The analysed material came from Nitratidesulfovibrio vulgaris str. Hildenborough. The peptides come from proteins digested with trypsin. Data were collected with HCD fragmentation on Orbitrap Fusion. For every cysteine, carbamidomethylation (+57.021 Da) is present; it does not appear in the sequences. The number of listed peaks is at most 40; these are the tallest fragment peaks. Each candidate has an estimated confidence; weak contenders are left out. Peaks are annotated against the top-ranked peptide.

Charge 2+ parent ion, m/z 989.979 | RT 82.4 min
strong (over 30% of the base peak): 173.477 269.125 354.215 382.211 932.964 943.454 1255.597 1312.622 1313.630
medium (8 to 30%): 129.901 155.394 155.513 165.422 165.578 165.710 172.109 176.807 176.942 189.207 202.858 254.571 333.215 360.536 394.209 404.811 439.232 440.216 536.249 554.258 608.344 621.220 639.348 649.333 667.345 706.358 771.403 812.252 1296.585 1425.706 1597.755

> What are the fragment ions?
y3 +SVK: 333.215
y5 +FQ: 608.344
y6 +Y: 771.403
y8 +GD: 943.454
y11 +PSQ: 1255.597
y12 +G: 1312.622
y13 +I: 1425.706
y15 +GD: 1597.755
y18^2 +PGL: 932.964
b4: 269.125
b5 +L: 382.211
b6 +G: 439.232
b7 +D: 554.258
b8 +I: 667.345
b7-18: 536.249
b8-18: 649.333
b9-18: 706.358
a5: 354.215
a8: 639.348
int. PGLGD: 440.216
y12 13C: 1313.630

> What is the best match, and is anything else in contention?
GGPGLGDIGPSQGDYFQSVK
Probability: 99%
Next best: nothing close

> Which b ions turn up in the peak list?
b4, b5, b6, b7 and b8.

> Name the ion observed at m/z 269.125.
The ion at m/z 269.125 is b4, corresponding to the first 4 residues (GGPG), charge 1+.

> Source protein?
Pyruvate flavodoxin/ferredoxin oxidoreductase, thiamine diP-binding domain protein (DVU_3349, Q725S5), residues 112 to 131.

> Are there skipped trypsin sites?
None.